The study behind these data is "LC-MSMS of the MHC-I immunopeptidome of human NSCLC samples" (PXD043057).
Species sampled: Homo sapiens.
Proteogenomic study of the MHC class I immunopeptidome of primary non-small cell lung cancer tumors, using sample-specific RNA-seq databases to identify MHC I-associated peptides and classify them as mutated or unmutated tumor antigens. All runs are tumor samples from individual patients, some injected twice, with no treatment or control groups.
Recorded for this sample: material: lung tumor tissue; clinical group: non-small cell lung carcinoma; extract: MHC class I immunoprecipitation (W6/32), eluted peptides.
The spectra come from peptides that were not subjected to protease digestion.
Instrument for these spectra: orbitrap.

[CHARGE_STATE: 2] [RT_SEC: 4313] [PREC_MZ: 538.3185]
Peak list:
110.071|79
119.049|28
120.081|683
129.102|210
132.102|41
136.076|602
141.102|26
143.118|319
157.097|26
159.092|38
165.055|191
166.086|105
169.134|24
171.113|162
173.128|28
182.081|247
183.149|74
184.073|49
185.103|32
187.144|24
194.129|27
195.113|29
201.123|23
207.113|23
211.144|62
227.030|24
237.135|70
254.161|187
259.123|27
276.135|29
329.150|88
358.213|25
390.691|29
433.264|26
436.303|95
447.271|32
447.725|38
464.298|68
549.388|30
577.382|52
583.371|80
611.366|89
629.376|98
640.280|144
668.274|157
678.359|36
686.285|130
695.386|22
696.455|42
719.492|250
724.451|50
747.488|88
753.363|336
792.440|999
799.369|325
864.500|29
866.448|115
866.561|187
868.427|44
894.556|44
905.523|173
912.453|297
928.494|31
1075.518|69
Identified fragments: y1 +Y = 182.081, y2 +F = 329.150, y5 +RPI = 695.386, y6 +P = 792.440, y7 +L = 905.523, b2 +GL = 171.113, b7 = 747.488, b8 +F = 894.556, y5-NH3 = 678.359, a2 = 143.118, a7 = 719.492, a8 = 866.561, int(LP-CO) = 183.149, int(LP) = 211.144, int(PR) = 254.161, int(PIF) = 358.213, int(LPRP) = 464.298, int(PRPIF) = 611.366, imm. F = 120.081, imm. Y = 136.076
Proposed sequence: GLLPRPIFY, 0.99
Mods: none
Molecular formula: C54H82N12O11
Precursor mass error: -0.1 ppm
Share of listed intensity explained: 56%
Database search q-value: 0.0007
Protein's organism: Homo sapiens
Neutral mass: 1074.622 Da